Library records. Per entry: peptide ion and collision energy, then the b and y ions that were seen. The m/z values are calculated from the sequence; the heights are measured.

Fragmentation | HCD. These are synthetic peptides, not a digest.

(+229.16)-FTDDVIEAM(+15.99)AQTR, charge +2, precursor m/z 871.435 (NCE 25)
175.1190 21 y1
276.1666 4 y2
377.2386 36 b1
475.2623 6 y4
478.2863 17 b2
593.3132 100 b3
622.2977 5 y5
693.3348 34 y6
708.3402 92 b4
807.4086 24 b5
822.3774 13 y7
920.4927 24 b6
935.4615 15 y8
1034.5299 48 y9
1049.5353 30 b7
1120.5724 9 b8
1149.5569 36 y10
1365.6315 8 y12

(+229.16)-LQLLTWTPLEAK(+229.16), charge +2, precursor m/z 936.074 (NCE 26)
343.2543 33 b1
447.3128 67 y2
471.3128 33 b2
584.3969 67 b3
697.4810 67 b4
786.4922 100 y5
798.5287 67 b5
887.5400 67 y6
1073.6193 33 y7
1085.6556 67 b7
1174.6670 33 y8

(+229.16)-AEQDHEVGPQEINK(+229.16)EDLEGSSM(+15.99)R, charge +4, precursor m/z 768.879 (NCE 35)
175.1190 4 y1
301.2073 1 b1
405.7008 65 b5^2
430.2499 4 b2
470.2221 100 b6^2
519.7563 22 b7^2
548.2670 19 b8^2
553.2399 4 y5
558.3085 5 b3
596.7935 2 b9^2
659.9965 3 y15^3
660.8227 3 b10^2
673.3354 49 b4
682.2825 2 y6
698.8506 2 y10^2
725.3440 5 b11^2
755.8721 5 y11^2
760.0499 2 b16^3
781.8860 1 b12^2
795.3665 6 y7
800.7269 1 y19^3
810.3943 9 b5
812.4141 6 y12^2
840.7588 1 b18^3
876.9354 5 y13^2
910.3935 2 y8
939.4370 10 b6
940.9647 2 y14^2
989.4911 11 y15^2
1017.5364 1 b14^2
1018.0018 24 y16^2
1038.5054 6 b7
1067.5360 12 y17^2
1095.5269 6 b8
1132.0574 3 y18^2

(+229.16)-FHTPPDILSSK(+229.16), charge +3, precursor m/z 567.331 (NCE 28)
257.6524 1 b2^2
275.6735 2 y3^2
308.1762 4 b3^2
332.2156 2 y4^2
356.7026 3 b4^2
376.2757 12 y1
377.2386 2 b1
462.7425 73 b6^2
463.3078 32 y2
494.7975 4 y7^2
514.2975 13 b2
519.2845 69 b7^2
543.3239 84 y8^2
550.3398 100 y3
575.8265 30 b8^2
593.8477 3 y9^2
615.3452 45 b3
619.3425 7 b9^2
663.4238 35 y4
776.5079 7 y5
891.5349 4 y6
924.4777 6 b6
988.5876 8 y7
1037.5618 6 b7
1085.6404 1 y8

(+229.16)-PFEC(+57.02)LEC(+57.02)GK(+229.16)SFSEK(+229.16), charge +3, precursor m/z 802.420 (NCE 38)
327.2230 3 b1
376.2757 100 y1
474.2914 27 b2
505.3183 18 y2
592.3503 42 y3
603.3340 50 b3
620.8687 15 y7^2
700.8840 37 y8^2
739.4188 24 y4
763.3646 24 b4
765.4053 18 y9^2
790.4043 22 b9^2
821.9474 12 y10^2
826.4508 37 y5
833.9203 9 b10^2
876.4487 16 b5
901.9627 22 y11^2
907.4545 9 b11^2
950.9705 5 b12^2
966.4840 9 y12^2
1005.4913 21 b6
1015.4918 11 b13^2
1040.0182 12 y13^2
1222.5435 4 b8
1240.7301 4 y7
1400.7609 7 y8
1529.8033 4 y9

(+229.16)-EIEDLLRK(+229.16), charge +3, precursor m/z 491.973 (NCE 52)
266.6920 2 y2^2
323.2341 2 y3^2
359.2128 100 b1
376.2757 63 y1
379.7761 15 y4^2
437.2896 3 y5^2
472.2969 44 b2
558.3529 3 y7^2
601.3395 27 b3
716.3664 95 b4
829.4504 6 b5